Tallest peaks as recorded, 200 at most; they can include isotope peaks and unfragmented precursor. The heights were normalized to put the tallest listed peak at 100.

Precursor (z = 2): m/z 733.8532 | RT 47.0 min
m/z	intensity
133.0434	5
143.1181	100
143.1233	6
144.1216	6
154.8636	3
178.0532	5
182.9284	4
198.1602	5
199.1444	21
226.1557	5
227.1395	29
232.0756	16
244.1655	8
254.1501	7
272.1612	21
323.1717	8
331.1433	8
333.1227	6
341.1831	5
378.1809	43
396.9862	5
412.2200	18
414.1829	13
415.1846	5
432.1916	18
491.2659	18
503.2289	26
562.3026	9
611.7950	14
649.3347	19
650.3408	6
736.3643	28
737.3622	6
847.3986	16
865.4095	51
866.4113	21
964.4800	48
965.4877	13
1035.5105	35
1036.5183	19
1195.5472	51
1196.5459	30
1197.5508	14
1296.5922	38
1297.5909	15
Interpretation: [+57.0215]-LTC[+57.0215]AVESSALC[+57.0215]AK
Match confidence: 85%
Competing matches: something unlisted, 15%
Chemical formula: C59H103N17O22S2
Error: +0.9 ppm
Share of listed intensity explained: 85%
Bonds covered: 10 of 12
Protein: Titin (Ttn, A2ASS6)
Residues: 34524-34536
Neutral mass: 1465.692 Da
Order not shown by the fragments: C11-K13
Marked peaks: immonium C(cam) (133.0434), a1 (143.1181), a1 iso1 (144.1216), int(C[+57.0215]A) (232.0756), a2 (244.1655), b2-H2O (254.1501), b2 (272.1612), int(C[+57.0215]AV) (331.1433), int(TC[+57.0215]A) (333.1227), y3 (378.1809), b3-H2O (414.1829), b3-H2O iso1 (415.1846), b3 (432.1916), y4 (491.2659), b4 (503.2289), y5 (562.3026), y6 (649.3347), y6 iso1 (650.3408), y7 (736.3643), y7 iso1 (737.3622), y8-H2O (847.3986), y8 (865.4095), y8 iso1 (866.4113), y9 (964.4800), y9 iso1 (965.4877), y10 (1035.5105), y10 iso1 (1036.5183), y11 (1195.5472), y11 iso1 (1196.5459), y11 iso2 (1197.5508), y12 (1296.5922), y12 iso1 (1297.5909)

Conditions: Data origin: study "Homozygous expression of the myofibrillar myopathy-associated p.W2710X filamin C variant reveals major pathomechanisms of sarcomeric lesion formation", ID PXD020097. In terms of species, the sample is from Mus musculus. Sample conditions: material: soleus muscle fiber sarcoplasm, laser-microdissected; extract: tryptic digest. The peptides come from proteins digested with trypsin. Mass spectrometer used: Q Exactive.